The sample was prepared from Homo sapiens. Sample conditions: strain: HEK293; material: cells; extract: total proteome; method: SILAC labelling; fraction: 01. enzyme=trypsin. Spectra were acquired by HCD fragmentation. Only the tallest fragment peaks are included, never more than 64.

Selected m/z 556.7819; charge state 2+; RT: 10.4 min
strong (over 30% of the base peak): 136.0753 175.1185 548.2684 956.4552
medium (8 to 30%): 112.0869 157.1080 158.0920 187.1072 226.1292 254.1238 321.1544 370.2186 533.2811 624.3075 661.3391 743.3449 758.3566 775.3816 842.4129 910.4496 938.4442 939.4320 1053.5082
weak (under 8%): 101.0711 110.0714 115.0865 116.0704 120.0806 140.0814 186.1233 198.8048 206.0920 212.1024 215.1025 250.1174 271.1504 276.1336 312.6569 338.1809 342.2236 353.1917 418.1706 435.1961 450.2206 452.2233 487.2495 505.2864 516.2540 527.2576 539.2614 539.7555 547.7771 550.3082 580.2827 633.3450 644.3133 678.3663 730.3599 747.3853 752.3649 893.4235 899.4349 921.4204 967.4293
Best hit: RNVYQNYR (prob. 0.99)
Chemical formula: C48H73N17O14
Theoretical neutral mass: 1111.5523 Da
Explained intensity: 76%
Bonds covered: 7 of 7
Protein: Exocyst complex component 8 (EXOC8, Q8IYI6)
Location: 61-68
Protein's organism: Homo sapiens
Observed mass: 1111.549 Da
Stretches of unproven order: none
Labelled peaks: 101.0711 [imm(Q)] | 112.0869 [imm(R-NH3)] | 136.0753 [imm(Y)] | 157.1080 [y1-H2O] | 158.0920 [y1-NH3] | 175.1185 [y1] | 254.1238 [b2-NH3] | 271.1504 [b2] | 321.1544 [y2-NH3] | 338.1809 [y2] | 342.2236 [a3] | 353.1917 [b3-NH3] | 370.2186 [b3] | 435.1961 [y3-NH3] | 452.2233 [y3] | 505.2864 [a4] | 516.2540 [b4-NH3] | 533.2811 [b4] | 547.7771 [precursor-H2O^2+] | 548.2684 [precursor-NH3^2+] | 580.2827 [y4] | 633.3450 [a5] | 644.3133 [b5-NH3] | 661.3391 [b5] | 743.3449 [y5] | 747.3853 [a6] | 758.3566 [b6-NH3] | 775.3816 [b6] | 842.4129 [y6] | 910.4496 [a7] | 921.4204 [b7-NH3] | 938.4442 [b7] | 939.4320 [y7-NH3] | 956.4552 [y7]